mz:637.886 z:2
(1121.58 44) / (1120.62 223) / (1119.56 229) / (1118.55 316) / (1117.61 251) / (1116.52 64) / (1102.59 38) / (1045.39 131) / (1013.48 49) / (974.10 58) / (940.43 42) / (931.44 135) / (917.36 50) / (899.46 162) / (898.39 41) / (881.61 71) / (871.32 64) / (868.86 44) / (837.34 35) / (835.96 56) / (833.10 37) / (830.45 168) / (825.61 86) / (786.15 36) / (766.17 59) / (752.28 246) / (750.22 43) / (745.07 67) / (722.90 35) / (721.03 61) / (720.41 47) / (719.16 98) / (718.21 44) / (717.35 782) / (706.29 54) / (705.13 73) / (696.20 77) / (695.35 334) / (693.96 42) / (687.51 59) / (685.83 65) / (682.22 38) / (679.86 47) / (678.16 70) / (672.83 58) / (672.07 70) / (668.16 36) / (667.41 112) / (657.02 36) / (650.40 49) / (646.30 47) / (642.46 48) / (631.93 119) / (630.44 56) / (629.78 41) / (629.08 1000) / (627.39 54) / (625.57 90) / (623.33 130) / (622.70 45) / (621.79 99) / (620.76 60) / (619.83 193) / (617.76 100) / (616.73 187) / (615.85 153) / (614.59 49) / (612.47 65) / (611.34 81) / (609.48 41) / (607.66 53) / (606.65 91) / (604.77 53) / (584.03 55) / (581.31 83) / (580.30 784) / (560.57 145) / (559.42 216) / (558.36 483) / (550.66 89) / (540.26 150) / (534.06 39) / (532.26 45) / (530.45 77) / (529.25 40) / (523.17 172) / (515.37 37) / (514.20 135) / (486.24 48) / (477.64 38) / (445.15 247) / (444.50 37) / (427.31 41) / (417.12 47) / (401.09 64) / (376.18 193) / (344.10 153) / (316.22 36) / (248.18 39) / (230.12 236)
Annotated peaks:
376.18,y1+
523.17,y2+
580.30,y3+
717.35,y4+
830.45,y5+
931.44,y6+
344.10,b1+
445.15,b2+
558.36,b3+
695.35,b4+
752.28,b5+
899.46,b6+
540.26,b3-H2O+
316.22,a1+
417.12,a2+
629.08,parent-H2O++
559.42,b3+ M+1
581.31,y3+ M+1
696.20,b4+ M+1
718.21,y4+ M+1
Potential peptides:
1. [+229.1629]-NTIHGFK[+229.1629] | almost certain, 99%
Elemental formula: C53[13C]8H97N13[15N]2O14; Share of listed intensity explained: 47%; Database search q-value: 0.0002; Taxon: Homo sapiens; Precursor neutral mass: 1273.757 Da

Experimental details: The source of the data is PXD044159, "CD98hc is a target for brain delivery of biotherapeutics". Organism: Homo sapiens. Proteolytic enzyme: trypsin. The fragmentation method was CID, and the measurements were made on Orbitrap Fusion. MS2 resolution: low (0.5 m/z tolerance).